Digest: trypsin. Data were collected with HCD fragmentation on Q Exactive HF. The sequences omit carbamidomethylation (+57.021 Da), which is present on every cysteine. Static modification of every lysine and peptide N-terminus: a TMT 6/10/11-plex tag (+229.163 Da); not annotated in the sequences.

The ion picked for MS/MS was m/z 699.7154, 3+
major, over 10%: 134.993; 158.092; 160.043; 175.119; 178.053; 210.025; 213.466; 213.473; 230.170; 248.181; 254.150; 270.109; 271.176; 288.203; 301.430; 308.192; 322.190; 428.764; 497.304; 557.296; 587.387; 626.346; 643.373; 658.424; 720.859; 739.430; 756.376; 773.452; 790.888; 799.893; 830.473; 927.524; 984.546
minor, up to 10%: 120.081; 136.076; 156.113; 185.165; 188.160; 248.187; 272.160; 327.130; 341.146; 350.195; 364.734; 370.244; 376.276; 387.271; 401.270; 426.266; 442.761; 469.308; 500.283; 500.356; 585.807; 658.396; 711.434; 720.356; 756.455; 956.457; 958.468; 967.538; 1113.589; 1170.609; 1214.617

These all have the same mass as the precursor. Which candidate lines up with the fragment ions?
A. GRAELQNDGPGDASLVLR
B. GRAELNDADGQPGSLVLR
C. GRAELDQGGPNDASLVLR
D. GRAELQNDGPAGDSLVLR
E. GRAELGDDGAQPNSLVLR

A, which is GRAELQNDGPGDASLVLR. Totals of matched b and y ions: 19 for A, 8 for B, 15 for C, 16 for D and 8 for E.

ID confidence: 99%
What each peak is: 158.092 [y1-NH3+], 175.119 [y1+], 230.170 [tag ion], 254.150 [int ASL-H2O], 270.109 [int DGP], 271.176 [y2-NH3+], 272.160 [int ASL], 288.203 [y2+], 322.190 [b4++], 327.130 [int DGPG], 341.146 [int PGDA], 370.244 [y3-NH3+], 387.271 [y3+], 426.266 [b2-NH3+], 442.761 [b6++], 497.304 [b3-NH3+], 500.356 [y4+], 557.296 [b8++], 585.807 [b9++], 587.387 [y5+], 626.346 [b4-NH3+], 643.373 [b4+], 658.424 [y6+], 720.356 [b12++], 739.430 [b5-NH3+], 756.455 [b5+], 773.452 [y7+], 830.473 [y8+], 927.524 [y9+], 984.546 [y10+], 1113.589 [b8+], 1170.609 [b9+]